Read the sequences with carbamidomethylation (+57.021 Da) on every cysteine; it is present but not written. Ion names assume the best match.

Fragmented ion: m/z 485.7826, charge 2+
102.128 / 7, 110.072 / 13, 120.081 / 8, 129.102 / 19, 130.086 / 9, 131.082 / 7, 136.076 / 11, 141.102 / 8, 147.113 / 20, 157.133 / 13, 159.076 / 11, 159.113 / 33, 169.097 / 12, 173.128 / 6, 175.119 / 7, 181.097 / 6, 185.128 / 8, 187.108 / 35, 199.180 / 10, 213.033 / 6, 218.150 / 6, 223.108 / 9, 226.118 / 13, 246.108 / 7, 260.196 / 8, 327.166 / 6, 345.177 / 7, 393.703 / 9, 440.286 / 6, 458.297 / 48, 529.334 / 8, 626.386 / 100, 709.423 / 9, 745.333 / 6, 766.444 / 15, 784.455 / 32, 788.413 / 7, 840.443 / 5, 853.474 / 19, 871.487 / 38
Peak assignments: {"129.102": "y1-H2O", "130.086": "y1-NH3", "131.082": "internal GT-CO", "147.113": "y1", "159.076": "internal GT", "159.113": "a2", "169.097": "b2-H2O", "187.108": "b2", "226.118": "b3-H2O", "246.108": "internal SGT", "260.196": "y2", "327.166": "b4-H2O", "345.177": "b4", "440.286": "y4-H2O", "458.297": "y4", "529.334": "y5", "626.386": "y6", "709.423": "y7-H2O", "766.444": "y8-H2O", "784.455": "y8", "853.474": "y9-H2O", "871.487": "y9"}
Peptide call: VSGTPAPTLK - confident, 99%
Modifications: none | Elemental formula: C43H75N11O14 | Calculated mass: 969.5495 Da | Error: +1.2 ppm | Explained intensity: 76% | From protein: Titin isoform X1 (ttn.2, A0AC58GHF7) | Taxon: Danio rerio | Measured neutral mass: 969.551 Da

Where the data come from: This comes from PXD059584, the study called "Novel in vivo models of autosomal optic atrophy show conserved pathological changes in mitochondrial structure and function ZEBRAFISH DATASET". The sample is from Danio rerio. The study tests how loss of Opa1, the gene behind autosomal optic atrophy, affects mitochondrial proteins in vivo, using zebrafish opa1 crispant larvae. Heads of opa1 crispant and buffer-injected control larvae at about 123 hours post fertilisation were compared by label-free proteomics. Proteolytic enzyme: trypsin. Measurements were performed with Q Exactive as the instrument. Charge deconvolution was applied to those fragments whose charge was readable.